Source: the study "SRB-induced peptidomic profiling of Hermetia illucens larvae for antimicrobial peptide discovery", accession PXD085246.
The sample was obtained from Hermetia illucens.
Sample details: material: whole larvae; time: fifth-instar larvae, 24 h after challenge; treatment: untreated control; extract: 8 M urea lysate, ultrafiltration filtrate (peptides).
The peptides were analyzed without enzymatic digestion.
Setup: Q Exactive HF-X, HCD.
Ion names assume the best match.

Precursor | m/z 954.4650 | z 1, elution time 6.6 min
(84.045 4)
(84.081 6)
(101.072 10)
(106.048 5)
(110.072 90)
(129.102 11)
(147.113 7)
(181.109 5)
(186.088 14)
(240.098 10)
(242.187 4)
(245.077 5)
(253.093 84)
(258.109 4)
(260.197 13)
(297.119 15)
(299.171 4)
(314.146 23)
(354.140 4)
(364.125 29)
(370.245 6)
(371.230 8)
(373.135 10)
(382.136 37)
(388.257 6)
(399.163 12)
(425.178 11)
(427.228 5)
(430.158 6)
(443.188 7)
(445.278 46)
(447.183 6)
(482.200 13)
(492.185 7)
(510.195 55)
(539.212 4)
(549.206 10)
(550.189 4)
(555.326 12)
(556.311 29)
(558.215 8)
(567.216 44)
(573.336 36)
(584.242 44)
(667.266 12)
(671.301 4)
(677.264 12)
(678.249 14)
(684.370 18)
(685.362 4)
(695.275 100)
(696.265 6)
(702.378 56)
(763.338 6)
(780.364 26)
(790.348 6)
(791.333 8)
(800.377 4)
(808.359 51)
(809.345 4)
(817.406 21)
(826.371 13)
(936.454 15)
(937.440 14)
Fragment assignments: {"147.113": "y1", "260.197": "y2", "388.257": "y3", "445.278": "y4", "573.336": "y5", "702.378": "y6", "817.406": "y7", "253.093": "b2", "382.136": "b3", "510.195": "b4", "567.216": "b5", "695.275": "b6", "808.359": "b7", "129.102": "y1-18", "242.187": "y2-18", "370.245": "y3-18", "556.311": "y5-17", "684.370": "y6-18", "800.377": "y7-17", "492.185": "b4-18", "549.206": "b5-18", "550.189": "b5-17", "677.264": "b6-18", "678.249": "b6-17", "790.348": "b7-18", "791.333": "b7-17", "354.140": "a3", "482.200": "a4", "780.364": "a7", "936.454": "precursor-18", "937.440": "precursor-17", "186.088": "int(QG)", "240.098": "int(EQ-18)", "245.077": "int(DE)", "258.109": "int(EQ)", "299.171": "int(GQL)", "314.146": "int(QGQ)", "373.135": "int(DEQ)", "427.228": "int(QGQL)", "430.158": "int(DEQG)", "443.188": "int(EQGQ)", "84.045": "imm E-18", "84.081": "imm K-17", "101.072": "imm Q", "110.072": "imm H"}
Rank 1: HDEQGQLK
Probability correct: 99%
Modifications: none; Elemental formula: C39H63N13O15; Calculated monoisotopic mass: 953.4567 Da; Explained intensity: 82%; Backbone bonds with an ion: 7 of 7; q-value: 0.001; Protein match: Uncharacterized protein (HERILL_LOCUS6160, A0A7R8UMF6); Taxon: Hermetia illucens; Precursor neutral mass: 953.458 Da